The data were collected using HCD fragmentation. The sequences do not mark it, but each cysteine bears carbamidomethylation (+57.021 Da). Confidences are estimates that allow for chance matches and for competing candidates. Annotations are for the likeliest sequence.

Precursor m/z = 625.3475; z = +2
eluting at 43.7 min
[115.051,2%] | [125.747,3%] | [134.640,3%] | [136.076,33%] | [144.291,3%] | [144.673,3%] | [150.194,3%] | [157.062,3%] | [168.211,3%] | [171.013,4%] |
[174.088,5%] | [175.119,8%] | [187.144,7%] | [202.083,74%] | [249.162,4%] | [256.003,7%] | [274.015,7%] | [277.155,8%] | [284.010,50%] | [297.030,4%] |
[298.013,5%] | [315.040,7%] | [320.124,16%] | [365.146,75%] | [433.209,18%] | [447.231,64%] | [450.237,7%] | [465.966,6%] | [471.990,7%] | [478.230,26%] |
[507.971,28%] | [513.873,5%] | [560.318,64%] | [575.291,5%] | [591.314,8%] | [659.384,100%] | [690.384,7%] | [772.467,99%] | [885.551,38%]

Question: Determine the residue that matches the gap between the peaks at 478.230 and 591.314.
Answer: Peak-to-peak difference 113.084; matches leucine or isoleucine (L/I), residue mass 113.084.

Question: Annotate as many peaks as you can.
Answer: y1 +R (175.119); y4 +GSQ (447.231); y5 +L (560.318); y6 +V (659.384); y7 +I (772.467); y8 +L (885.551); b2 +SN (202.083); b3 +Y (365.146); b4 +L (478.230); b5 +I (591.314); b6 +V (690.384); a2 (174.088); a4 (450.237); internal YL-CO (249.162); internal YL (277.155); immonium Y (136.076)

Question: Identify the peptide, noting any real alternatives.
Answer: SNYLIVLGSQR [confident]

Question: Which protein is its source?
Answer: Pyridoxal kinase (PDXK, O00764), residues 196 to 206.

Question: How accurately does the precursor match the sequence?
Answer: The calculated m/z is 625.3486, so the error is -1.7 ppm.

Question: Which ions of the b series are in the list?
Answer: b2, b3, b4, b5 and b6.